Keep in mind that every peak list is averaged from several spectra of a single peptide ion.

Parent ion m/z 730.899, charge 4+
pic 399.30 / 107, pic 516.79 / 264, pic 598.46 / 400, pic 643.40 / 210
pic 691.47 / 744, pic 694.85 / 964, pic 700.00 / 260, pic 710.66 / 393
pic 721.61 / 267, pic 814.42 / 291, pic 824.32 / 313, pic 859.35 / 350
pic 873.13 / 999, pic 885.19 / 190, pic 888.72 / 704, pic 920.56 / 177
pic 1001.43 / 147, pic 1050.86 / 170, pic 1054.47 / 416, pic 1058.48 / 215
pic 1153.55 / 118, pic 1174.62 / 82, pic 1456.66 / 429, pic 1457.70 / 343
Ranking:
1. [iTRAQ8plex]-SSVLIDIK[iTRAQ8plex]PWDDETDM[Oxidation]K[iTRAQ8plex] (0.90)
PTMs: an iTRAQ 8-plex tag on the N-terminus, an iTRAQ 8-plex tag on K8, oxidation on M16 and an iTRAQ 8-plex tag on K17
Formula: C108[13C]21H210N29[15N]3O41S
Monoisotopic mass: 2919.5668 Da
Explained intensity: 39%
Cleavages seen: 7 of 16
Order taken from the database: S1-L4, I5-D6, P9-D11, D12-E13, T14-D15, M16-K17
Assigned peaks: [(598.46, "y2"), (814.42, "y4"), (1058.48, "y6"), (1456.66, "y9"), (1001.43, "y11^2"), (691.47, "b4"), (516.79, "b7^2"), (1054.47, "b13^2"), (1153.55, "b15-H2O^2 or b15-NH3^2"), (1457.70, "y9+i")]

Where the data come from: Derived from Arabidopsis thaliana. For these spectra the fragmentation method was CID. Expect fragment mass errors of up to 0.5 m/z.